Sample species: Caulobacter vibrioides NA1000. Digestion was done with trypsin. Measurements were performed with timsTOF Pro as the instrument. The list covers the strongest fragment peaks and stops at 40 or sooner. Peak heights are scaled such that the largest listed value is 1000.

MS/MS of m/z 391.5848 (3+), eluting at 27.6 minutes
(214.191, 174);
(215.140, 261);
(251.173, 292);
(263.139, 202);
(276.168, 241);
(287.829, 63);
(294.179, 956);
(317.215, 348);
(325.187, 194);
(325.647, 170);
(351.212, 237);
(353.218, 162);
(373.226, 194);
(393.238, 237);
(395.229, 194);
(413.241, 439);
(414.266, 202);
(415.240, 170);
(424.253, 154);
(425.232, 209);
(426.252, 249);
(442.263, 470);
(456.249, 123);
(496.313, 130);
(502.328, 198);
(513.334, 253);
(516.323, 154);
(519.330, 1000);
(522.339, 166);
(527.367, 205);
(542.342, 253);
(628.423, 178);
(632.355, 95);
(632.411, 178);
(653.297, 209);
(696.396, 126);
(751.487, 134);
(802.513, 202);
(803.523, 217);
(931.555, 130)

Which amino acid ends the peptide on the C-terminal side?
Lysine, i.e. K.

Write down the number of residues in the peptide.
The peptide has 10 residues.

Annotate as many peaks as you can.
- y2 +FK, 294.179
- y4 +KP, 519.330
- y5 +I, 632.411
- y7 +AV, 802.513
- y8 +E, 931.555
- b4, 442.263
- y2-H2O, 276.168
- b3-H2O, 353.218
- b4-H2O, 424.253
- b4-NH3, 425.232
- a2, 214.191
- a4, 414.266

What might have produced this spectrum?
- KIEAVIKPFK (confidence 0.98)